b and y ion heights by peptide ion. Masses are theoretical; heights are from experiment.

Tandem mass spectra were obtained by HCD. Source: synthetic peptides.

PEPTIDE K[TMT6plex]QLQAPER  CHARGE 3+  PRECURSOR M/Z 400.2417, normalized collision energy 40
175.119	999	y1
201.111	50	y3++
304.162	80	y2
401.214	350	y3
472.251	350	y4
486.324	569	b2
599.408	30	b3
600.310	160	y5
713.394	80	y6

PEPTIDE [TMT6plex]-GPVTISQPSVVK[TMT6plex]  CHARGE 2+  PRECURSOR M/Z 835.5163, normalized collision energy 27
287.192	380	b1
376.276	999	y1
384.244	60	b2
475.344	430	y2
483.313	330	b3
574.413	100	y3
584.361	360	b4
661.445	80	y4
697.445	420	b5
758.497	989	y5
784.477	190	b6
886.556	130	y6
912.535	470	b7
973.588	290	y7
1086.672	50	y8
1187.720	60	y9
1195.688	50	b10
1294.757	40	b11

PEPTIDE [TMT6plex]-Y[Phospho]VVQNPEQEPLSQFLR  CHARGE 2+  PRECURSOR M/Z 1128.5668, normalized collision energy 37
175.119	410	y1
288.203	70	y2
435.271	120	y3
473.200	999	b1
563.330	120	y4
572.268	849	b2
650.362	160	y5
671.337	769	b3
672.351	130	y11++
799.395	659	b4
860.499	909	y7
913.438	869	b5
989.541	190	y8
1010.491	30	b6
1117.600	280	y9
1139.534	100	b7
1246.643	70	y10
1267.592	70	b8
1343.695	789	y11
1396.635	140	b9
1457.738	310	y12
1585.797	240	y13
1684.865	200	y14

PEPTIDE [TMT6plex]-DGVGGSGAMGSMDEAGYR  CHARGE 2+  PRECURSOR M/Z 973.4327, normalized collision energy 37
175.119	370	y1
338.182	80	y2
345.197	559	b1
395.204	90	y3
402.219	400	b2
466.241	470	y4
501.287	360	b3
558.308	150	b4
595.283	999	y5
615.330	150	b5
702.362	120	b6
710.310	60	y6
759.383	200	b7
830.421	340	b8
841.351	40	y7
928.383	50	y8
961.461	190	b9
985.404	70	y9
1018.482	80	b10
1105.515	50	b11
1187.482	50	y11
1244.503	60	y12
1351.582	160	b13
1388.557	70	y14
1445.578	150	y15
1601.668	70	y17

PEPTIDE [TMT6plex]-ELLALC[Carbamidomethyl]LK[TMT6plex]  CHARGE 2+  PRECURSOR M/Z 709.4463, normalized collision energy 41
359.213	999	b1
376.276	430	y1
472.297	789	b2
489.360	210	y2
585.381	689	b3
649.390	350	y3
656.418	659	b4
762.474	200	y4
769.502	220	b5
833.512	210	y5
929.533	100	b6
946.596	100	y6
1042.617	20	b7
1059.680	60	y7

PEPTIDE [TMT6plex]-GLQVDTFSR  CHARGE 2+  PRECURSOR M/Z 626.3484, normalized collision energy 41
175.119	529	y1
262.151	110	y2
287.192	320	b1
400.276	380	b2
409.219	90	y3
510.267	999	y4
528.334	749	b3
625.294	90	y5
627.403	210	b4
724.362	70	y6
742.430	799	b5
843.477	200	b6
852.421	90	y7
965.505	40	y8
990.546	30	b7

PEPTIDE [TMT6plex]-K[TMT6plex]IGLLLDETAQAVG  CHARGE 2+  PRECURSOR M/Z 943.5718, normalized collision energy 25
374.203	30	y4
587.428	20	b1
606.410	140	b7++
670.931	60	b8++
700.512	20	b2
721.455	120	b9++
756.974	200	b10++
821.003	679	b11++
856.522	999	b12++
870.618	20	b4
906.056	549	b13++
983.702	30	b5
1096.786	20	b6
1211.813	20	b7
1340.855	20	b8
1441.903	20	b9
1512.940	30	b10

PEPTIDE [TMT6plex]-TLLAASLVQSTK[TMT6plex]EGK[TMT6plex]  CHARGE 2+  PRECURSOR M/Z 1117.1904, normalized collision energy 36
331.218	607	b1
376.276	431	y1
433.297	411	y2
444.302	744	b2
557.386	999	b3
562.340	215	y3
618.372	59	y7++
628.423	842	b4
667.906	78	y8++
699.460	666	b5
767.964	118	y10++
786.492	548	b6
803.482	157	y11++
836.524	98	b12++
839.001	78	y12++
895.543	98	y13++
899.576	411	b7
901.045	157	b13++
919.598	215	y4
952.085	157	y14++
998.645	411	b8
1020.645	274	y5
1107.677	509	y6
1126.703	215	b9
1213.735	98	b10
1235.736	783	y7
1334.804	450	y8
1447.888	215	y9
1534.921	353	y10
1605.958	411	y11
1676.995	274	y12
1790.079	157	y13
1903.163	59	y14

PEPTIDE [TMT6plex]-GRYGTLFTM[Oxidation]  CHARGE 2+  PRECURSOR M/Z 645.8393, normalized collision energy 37
166.053	999	y1
267.101	514	y2
332.192	118	b4++
382.716	191	b5++
439.258	632	b6++
443.293	118	b2
512.792	940	b7++
563.316	573	b8++
764.425	235	b5
877.509	514	b6
1024.578	455	b7

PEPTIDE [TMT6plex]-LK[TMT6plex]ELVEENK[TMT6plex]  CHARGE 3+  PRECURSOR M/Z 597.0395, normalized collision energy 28
245.663	20	y2++
343.254	90	b1
350.760	120	b2++
374.706	20	y4++
376.276	130	y1
415.281	589	b3++
471.823	769	b4++
490.319	260	y2
521.357	999	b5++
585.879	559	b6++
619.361	290	y3
650.400	340	b7++
707.421	80	b8++
723.932	110	y8++
748.404	340	y4
829.555	20	b3
847.472	190	y5
960.556	70	y6
1041.707	20	b5

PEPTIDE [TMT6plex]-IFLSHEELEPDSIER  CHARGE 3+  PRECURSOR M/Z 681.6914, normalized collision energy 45
175.119	500	y1
304.162	70	y2
343.254	639	b1
414.252	150	b5++
417.246	40	y3
478.774	170	b6++
490.323	859	b2
504.278	599	y4
543.295	90	b7++
603.407	689	b3
619.305	80	y5
690.439	999	b4
716.357	360	y6
827.498	30	b5
845.400	50	y7
956.540	20	b6
958.484	70	y8
1087.527	40	y9
1216.569	20	y10